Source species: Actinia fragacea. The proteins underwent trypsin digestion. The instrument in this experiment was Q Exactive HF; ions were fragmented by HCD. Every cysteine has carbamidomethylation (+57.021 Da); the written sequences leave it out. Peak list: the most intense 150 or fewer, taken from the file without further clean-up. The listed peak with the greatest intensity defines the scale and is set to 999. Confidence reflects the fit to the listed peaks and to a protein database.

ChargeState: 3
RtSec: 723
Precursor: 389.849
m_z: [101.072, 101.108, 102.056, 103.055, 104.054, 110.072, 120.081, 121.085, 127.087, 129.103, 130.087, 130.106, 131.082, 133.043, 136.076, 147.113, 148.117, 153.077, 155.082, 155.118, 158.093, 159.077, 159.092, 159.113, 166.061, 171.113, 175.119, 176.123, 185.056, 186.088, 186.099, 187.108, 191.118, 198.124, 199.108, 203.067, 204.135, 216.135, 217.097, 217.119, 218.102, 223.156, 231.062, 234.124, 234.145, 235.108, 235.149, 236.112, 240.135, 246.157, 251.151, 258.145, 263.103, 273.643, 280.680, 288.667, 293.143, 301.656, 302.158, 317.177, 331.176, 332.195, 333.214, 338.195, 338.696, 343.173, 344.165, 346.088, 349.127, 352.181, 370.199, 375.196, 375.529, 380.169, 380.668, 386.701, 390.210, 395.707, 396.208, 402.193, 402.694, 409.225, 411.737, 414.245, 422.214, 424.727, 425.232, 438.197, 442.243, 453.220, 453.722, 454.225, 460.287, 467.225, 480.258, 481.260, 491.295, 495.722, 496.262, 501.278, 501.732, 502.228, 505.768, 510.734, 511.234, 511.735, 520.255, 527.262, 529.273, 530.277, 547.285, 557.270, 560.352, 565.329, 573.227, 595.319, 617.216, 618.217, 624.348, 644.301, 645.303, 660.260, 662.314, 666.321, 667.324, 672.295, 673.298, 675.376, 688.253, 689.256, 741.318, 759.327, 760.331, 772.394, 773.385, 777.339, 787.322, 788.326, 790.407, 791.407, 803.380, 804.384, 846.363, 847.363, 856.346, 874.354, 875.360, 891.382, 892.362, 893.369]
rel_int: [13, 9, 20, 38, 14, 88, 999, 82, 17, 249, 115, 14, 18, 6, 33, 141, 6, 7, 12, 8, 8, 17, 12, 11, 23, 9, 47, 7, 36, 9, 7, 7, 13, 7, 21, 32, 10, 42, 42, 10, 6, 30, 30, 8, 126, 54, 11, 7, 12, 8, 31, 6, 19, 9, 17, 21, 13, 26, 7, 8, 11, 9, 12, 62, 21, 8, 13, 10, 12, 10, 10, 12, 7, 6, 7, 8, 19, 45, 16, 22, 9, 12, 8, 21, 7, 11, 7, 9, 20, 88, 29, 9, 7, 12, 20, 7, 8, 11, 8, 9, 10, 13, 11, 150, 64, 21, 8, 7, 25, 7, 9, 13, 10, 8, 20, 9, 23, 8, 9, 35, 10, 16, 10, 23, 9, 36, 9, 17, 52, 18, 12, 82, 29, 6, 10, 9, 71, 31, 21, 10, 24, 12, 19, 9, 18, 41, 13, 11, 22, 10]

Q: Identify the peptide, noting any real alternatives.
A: FDDDDRAVSK
Probability: 0.99

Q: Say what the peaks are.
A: 120.081 [imm F]; 129.103 [y1-H2O]; 510.734 [y9²⁺]; 147.113 [y1]; 234.145 [y2]; 130.087 [y1-NH3]; 453.220 [y8²⁺]; 121.085 [imm F 13C]; 511.234 [y9²⁺ 13C]; 338.195 [y6²⁺]; 235.108 [a2]; 395.707 [y7²⁺]; 216.135 [y2-H2O]; 203.067 [internal DD-CO]; 231.062 [internal DD]; 453.722 [y8²⁺ 13C]; 511.735 [y9²⁺ 13C2]; 338.696 [y6²⁺ 13C]; 414.245 [internal RAVS]; 790.407 [y7]; 442.243 [internal DRAV]; 263.103 [b2]; 675.376 [y6]; 280.680 [y5²⁺]; 396.208 [y7²⁺ 13C]; 130.106 [y1-H2O 13C]; 333.214 [y3]; 240.135 [internal AVS-H2O]; 159.113 [internal VS-CO]; 235.149 [y2 13C]; 560.352 [y5]; 773.385 [y7-NH3]; 217.119 [y2-NH3]; 346.088 [internal DDD]; 791.407 [y7 13C]; 501.732 [y9-H2O²⁺]; 171.113 [internal AV]; 454.225 [y8²⁺ 13C2]; 101.108 [imm K]; 386.701 [y7-H2O²⁺]; 343.173 [internal DRA]; 187.108 [internal VS]; 236.112 [a2 13C]; 258.145 [internal AVS]; 772.394 [y7-H2O]; 148.117 [y1 13C]

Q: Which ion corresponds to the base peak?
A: The identity of the m/z 120.081 peak is imm F: the immonium ion of phenylalanine.

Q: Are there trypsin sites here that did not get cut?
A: The number of missed sites is 1: after R6.

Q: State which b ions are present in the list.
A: b2.

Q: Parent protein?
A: Cholinesterase 1-like (LOC116287530, A0A6P8HBL3, Actinia tenebrosa), residues 468 to 477; it is shared, with other genes numbering 1.